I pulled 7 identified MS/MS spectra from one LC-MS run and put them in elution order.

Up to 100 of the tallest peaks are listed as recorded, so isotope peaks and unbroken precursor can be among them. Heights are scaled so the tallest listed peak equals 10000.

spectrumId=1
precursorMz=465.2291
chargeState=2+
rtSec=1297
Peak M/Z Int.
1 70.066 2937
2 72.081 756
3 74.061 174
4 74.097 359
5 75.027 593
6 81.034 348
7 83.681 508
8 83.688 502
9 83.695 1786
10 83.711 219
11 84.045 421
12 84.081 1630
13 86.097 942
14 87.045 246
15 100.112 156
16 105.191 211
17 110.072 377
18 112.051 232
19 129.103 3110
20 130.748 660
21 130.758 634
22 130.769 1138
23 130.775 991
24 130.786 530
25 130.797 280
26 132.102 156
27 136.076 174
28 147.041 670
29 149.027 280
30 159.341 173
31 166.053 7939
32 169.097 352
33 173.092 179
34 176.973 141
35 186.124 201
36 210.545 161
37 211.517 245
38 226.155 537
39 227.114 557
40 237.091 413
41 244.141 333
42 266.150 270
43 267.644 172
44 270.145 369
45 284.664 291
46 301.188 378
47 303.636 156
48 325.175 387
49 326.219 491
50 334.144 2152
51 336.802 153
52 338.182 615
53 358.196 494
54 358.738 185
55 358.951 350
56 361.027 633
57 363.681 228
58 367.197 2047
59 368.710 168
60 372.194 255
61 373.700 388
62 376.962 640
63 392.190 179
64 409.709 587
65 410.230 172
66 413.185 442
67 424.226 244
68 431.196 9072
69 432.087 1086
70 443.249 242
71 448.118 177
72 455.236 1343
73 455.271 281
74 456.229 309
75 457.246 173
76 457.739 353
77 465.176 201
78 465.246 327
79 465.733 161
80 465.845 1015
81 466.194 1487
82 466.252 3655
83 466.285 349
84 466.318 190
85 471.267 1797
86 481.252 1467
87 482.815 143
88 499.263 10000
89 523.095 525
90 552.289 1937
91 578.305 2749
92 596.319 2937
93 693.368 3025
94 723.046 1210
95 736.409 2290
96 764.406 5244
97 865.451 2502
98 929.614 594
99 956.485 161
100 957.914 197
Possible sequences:
* SRGPTPPAM[Oxidation] [high]
Calculated mass: 928.4437 Da
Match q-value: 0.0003
Annotation: 70.066 -> imm. P | 74.061 -> imm. T | 166.053 -> y1+ | 169.097 -> internal PA | 173.092 -> y2-CH4SO+ | 227.114 -> b2-NH3+ | 237.091 -> y2+ | 244.141 -> b2+ | 266.150 -> internal PPA | 270.145 -> y3-CH4SO+ | 334.144 -> y3+ | 338.182 -> b7-H2O++ | 367.197 -> y4-CH4SO+ | 373.700 -> b8-H2O++ | 413.185 -> y4-H2O+ | 431.196 -> y4+ | 456.229 -> precursor-H2O++ | 471.267 -> a5+ | 481.252 -> b5-H2O+ | 499.263 -> b5+ | 578.305 -> b6-H2O+ | 596.319 -> b6+ | 693.368 -> b7+ | 736.409 -> a8+ | 764.406 -> b8+

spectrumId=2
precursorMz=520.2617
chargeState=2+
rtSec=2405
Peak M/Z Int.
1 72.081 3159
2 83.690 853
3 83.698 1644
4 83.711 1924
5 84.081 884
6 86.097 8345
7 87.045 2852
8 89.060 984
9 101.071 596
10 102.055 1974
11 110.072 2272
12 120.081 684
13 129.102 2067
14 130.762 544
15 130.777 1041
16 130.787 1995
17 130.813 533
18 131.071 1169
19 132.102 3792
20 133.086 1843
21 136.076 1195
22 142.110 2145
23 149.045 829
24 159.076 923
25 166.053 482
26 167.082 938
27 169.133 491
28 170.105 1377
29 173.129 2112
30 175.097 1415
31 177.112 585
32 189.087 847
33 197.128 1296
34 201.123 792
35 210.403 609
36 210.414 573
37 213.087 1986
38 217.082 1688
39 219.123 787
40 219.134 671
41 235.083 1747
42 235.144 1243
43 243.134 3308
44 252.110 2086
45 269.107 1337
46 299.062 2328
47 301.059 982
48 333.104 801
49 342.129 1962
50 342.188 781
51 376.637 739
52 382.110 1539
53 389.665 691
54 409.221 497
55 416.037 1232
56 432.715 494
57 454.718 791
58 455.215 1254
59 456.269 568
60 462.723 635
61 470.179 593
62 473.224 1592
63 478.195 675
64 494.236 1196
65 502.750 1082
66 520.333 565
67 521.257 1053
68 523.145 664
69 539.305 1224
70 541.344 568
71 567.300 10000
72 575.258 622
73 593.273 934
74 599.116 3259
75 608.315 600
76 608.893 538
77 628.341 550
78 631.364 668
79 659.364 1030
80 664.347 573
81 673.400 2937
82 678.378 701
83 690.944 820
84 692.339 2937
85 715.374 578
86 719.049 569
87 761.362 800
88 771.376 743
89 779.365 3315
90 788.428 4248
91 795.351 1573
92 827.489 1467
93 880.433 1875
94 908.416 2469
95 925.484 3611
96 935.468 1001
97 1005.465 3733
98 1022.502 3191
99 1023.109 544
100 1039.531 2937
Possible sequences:
* NRAPQPDEL [high]
Calculated mass: 1038.5094 Da
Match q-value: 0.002
Annotation: 86.097 -> imm. L/I | 101.071 -> imm. Q | 102.055 -> imm. E | 132.102 -> y1+ | 243.134 -> y2-H2O+ | 342.129 -> internal PDE | 342.188 -> b3+ | 454.718 -> b8++ | 455.215 -> y4-H2O+ | 473.224 -> y4+ | 539.305 -> a5+ | 567.300 -> b5+ | 664.347 -> b6+ | 761.362 -> b7-H2O+ | 779.365 -> b7+ | 880.433 -> a8+ | 908.416 -> b8+ | 925.484 -> y8+

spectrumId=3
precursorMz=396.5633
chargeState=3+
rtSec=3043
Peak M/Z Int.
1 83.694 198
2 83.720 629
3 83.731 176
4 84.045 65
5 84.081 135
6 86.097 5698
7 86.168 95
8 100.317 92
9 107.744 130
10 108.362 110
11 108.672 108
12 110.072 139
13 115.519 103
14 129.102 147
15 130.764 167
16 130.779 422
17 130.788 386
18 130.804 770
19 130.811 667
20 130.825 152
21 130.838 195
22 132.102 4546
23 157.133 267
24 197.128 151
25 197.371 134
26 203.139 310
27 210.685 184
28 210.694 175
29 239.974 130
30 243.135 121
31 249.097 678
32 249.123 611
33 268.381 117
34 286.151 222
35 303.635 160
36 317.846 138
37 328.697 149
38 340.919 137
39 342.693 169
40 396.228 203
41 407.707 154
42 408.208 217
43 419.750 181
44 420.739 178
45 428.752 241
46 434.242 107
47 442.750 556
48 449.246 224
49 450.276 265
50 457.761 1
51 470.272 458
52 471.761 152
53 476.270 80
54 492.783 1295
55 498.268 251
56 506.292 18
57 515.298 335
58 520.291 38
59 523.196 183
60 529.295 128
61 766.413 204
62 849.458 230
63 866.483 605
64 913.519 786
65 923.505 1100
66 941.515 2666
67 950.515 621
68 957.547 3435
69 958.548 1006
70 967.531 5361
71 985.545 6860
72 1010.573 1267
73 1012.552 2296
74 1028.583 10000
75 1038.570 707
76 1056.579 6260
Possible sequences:
* ERERLVTTAL [high]
Calculated mass: 1186.6670 Da
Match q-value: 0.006
Annotation: 84.045 -> imm. E-H2O | 86.097 -> imm. L/I | 132.102 -> y1+ | 203.139 -> y2+ | 286.151 -> b2+ | 342.693 -> b5++ | 434.242 -> b7-NH3++ | 442.750 -> b7++ | 766.413 -> b6-NH3+ | 866.483 -> b7-H2O+ | 957.547 -> a8+ | 958.548 -> a8+ iso1 | 967.531 -> b8-H2O+ | 985.545 -> b8+ | 1028.583 -> a9+ | 1038.570 -> b9-H2O+ | 1056.579 -> b9+

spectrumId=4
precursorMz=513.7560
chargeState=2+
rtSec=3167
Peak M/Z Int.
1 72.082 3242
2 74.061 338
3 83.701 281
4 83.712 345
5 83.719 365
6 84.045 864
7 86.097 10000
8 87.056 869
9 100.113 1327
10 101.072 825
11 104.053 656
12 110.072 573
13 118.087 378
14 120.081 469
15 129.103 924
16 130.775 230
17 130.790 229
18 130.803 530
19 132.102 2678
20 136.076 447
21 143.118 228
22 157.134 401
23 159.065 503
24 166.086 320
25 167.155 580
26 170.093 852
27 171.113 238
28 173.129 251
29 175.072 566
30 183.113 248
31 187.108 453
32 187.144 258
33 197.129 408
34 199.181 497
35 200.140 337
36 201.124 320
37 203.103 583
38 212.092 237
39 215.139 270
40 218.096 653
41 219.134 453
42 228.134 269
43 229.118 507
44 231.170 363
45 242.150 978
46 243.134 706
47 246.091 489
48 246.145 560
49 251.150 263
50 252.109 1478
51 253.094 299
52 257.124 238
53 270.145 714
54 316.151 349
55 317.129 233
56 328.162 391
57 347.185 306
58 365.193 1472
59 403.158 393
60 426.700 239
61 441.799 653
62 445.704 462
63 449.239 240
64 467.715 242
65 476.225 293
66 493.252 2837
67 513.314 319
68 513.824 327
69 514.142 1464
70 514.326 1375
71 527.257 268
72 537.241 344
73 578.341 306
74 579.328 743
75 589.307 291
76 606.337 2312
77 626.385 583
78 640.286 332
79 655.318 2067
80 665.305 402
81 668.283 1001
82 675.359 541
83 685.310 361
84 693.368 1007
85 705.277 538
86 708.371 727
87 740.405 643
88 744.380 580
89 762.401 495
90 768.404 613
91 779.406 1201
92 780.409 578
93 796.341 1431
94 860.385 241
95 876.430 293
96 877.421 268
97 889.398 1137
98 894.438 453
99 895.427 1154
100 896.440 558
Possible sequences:
* VHNEGMQVL [fairly high]
Calculated mass: 1025.4964 Da
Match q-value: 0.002
Annotation: 72.082 -> imm. V | 84.045 -> imm. E-H2O | 86.097 -> imm. L/I | 87.056 -> imm. N | 101.072 -> imm. Q | 104.053 -> imm. M | 110.072 -> imm. H | 132.102 -> y1+ | 231.170 -> y2+ | 317.129 -> internal GMQ | 537.241 -> b5+ | 640.286 -> a6+ | 668.283 -> b6+ | 796.341 -> b7+
Likely interfering peptide: NHIQLSSNL (2+), giving 246.145 -> y2+ | 252.109 -> b2+ | 365.193 -> b3+ | 493.252 -> b4+ | 606.337 -> b5+ | 693.368 -> b6+ | 894.438 -> b8+

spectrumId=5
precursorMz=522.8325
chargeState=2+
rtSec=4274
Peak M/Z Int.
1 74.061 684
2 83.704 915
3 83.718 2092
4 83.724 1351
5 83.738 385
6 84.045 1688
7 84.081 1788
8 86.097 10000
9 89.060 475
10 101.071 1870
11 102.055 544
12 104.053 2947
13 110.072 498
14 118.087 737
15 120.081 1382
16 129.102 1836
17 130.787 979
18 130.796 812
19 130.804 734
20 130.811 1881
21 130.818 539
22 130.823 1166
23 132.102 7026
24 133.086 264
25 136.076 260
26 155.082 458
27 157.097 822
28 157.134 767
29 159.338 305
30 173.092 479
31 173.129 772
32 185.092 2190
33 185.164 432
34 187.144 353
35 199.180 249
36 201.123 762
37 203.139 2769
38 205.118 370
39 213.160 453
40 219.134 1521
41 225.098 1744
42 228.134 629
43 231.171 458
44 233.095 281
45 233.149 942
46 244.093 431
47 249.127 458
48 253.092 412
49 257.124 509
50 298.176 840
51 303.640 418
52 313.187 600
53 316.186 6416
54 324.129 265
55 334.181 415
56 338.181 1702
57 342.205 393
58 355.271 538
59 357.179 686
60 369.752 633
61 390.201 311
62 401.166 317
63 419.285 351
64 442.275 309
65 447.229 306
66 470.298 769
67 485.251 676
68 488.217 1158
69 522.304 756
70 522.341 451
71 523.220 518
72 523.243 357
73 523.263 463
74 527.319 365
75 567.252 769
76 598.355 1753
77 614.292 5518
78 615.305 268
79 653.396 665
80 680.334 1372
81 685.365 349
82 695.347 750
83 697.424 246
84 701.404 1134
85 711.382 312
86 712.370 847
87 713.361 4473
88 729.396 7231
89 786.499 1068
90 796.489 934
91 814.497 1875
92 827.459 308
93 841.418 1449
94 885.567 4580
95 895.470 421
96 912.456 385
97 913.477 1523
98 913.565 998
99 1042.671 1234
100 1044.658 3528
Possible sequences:
* TRAIKMLVL [fairly high]
Calculated mass: 1043.6525 Da
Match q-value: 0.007
Annotation: 74.061 -> a1+ | 84.081 -> imm. K-NH3 | 86.097 -> imm. L/I | 104.053 -> imm. M | 132.102 -> y1+ | 213.160 -> y2-H2O+ | 231.171 -> y2+ | 342.205 -> b6-H2O++ | 442.275 -> b4+ | 786.499 -> a7+ | 796.489 -> b7-H2O+ | 814.497 -> b7+ | 885.567 -> a8+ | 913.565 -> b8+ | 1044.658 -> precursor+
Likely interfering peptide: SHIFEVQAL (2+), giving 203.139 -> y2+ | 225.098 -> b2+ | 338.181 -> b3+ | 485.251 -> b4+ | 614.292 -> b5+ | 713.361 -> b6+ | 841.418 -> b7+ | 912.456 -> b8+

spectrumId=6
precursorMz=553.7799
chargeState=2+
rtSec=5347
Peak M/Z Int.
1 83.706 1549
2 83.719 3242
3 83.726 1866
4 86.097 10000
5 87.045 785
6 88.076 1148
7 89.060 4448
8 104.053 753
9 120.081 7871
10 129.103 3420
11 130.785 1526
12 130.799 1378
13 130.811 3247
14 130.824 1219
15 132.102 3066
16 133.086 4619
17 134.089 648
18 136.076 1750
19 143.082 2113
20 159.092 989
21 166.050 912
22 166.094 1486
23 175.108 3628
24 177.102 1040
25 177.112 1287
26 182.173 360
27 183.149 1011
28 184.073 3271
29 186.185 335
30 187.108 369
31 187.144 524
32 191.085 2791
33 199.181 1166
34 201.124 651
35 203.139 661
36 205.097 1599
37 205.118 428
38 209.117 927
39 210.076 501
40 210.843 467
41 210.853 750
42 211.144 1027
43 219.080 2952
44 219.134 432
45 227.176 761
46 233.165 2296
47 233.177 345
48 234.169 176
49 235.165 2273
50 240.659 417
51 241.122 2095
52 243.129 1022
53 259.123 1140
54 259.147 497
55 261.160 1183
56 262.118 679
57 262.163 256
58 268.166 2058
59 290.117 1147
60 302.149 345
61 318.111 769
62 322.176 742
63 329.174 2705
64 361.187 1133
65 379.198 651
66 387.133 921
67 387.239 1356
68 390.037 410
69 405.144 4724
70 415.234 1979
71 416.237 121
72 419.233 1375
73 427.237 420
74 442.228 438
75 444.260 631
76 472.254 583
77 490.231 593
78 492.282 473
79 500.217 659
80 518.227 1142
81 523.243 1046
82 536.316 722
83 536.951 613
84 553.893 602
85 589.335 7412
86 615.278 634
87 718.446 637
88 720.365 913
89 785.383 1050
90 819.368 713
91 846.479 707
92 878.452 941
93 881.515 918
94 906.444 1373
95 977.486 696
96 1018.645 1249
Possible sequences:
* SMADIPLGFGV [high]
Calculated mass: 1105.5478 Da
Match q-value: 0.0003
Annotation: 86.097 -> imm. L/I | 104.053 -> imm. M | 120.081 -> imm. F | 175.108 -> y2+ | 191.085 -> a2+ | 219.080 -> b2+ | 262.118 -> internal GFG | 268.166 -> internal PLG | 290.117 -> b3+ | 318.111 -> internal MAD | 322.176 -> y3+ | 361.187 -> y4-H2O+ | 379.198 -> y4+ | 387.133 -> b4-H2O+ | 405.144 -> b4+ | 415.234 -> internal PLGF | 416.237 -> internal PLGF iso1 | 472.254 -> internal PLGFG | 490.231 -> a5+ | 492.282 -> y5+ | 500.217 -> b5-H2O+ | 518.227 -> b5+ | 589.335 -> y6+ | 615.278 -> b6+ | 785.383 -> b8+

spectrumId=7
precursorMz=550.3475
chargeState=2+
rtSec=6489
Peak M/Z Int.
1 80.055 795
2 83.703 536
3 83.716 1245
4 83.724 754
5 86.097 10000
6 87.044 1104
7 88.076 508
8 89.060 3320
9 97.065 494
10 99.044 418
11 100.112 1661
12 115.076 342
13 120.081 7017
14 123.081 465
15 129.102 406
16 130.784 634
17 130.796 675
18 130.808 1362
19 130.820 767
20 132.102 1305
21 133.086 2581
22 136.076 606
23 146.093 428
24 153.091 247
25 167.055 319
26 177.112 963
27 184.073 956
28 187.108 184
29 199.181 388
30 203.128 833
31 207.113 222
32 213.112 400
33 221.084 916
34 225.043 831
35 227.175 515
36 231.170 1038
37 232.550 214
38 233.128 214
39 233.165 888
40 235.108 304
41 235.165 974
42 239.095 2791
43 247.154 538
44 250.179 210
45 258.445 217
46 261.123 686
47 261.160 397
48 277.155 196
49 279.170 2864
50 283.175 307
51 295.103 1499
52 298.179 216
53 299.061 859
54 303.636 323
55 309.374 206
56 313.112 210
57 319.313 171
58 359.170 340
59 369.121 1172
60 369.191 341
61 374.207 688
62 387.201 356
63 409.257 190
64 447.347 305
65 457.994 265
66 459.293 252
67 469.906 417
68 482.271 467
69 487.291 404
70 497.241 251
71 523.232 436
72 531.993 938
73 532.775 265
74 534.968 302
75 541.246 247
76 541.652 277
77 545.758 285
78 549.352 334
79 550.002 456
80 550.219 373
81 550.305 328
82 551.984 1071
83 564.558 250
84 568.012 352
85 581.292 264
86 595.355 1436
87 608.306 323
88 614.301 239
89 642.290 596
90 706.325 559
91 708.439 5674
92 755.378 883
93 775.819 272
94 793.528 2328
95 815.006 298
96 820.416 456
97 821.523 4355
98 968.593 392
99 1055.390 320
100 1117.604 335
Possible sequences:
* RLPDLIIFL [high]
Calculated mass: 1098.6801 Da
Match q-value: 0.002
Annotation: 86.097 -> imm. L/I | 120.081 -> imm. F | 132.102 -> y1+ | 233.128 -> b4-NH3++ | 261.160 -> y2-H2O+ | 279.170 -> y2+ | 298.179 -> b5++ | 482.271 -> b4+ | 595.355 -> b5+ | 708.439 -> b6+ | 793.528 -> a7+ | 821.523 -> b7+ | 968.593 -> b8+

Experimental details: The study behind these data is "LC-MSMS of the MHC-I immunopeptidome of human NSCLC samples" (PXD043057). In terms of species, the sample is from Homo sapiens. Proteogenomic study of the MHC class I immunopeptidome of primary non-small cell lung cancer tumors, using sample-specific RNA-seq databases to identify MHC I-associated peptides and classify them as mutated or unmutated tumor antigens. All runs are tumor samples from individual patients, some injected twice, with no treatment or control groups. Prep note: protease digestion skipped. Acquired on orbitrap.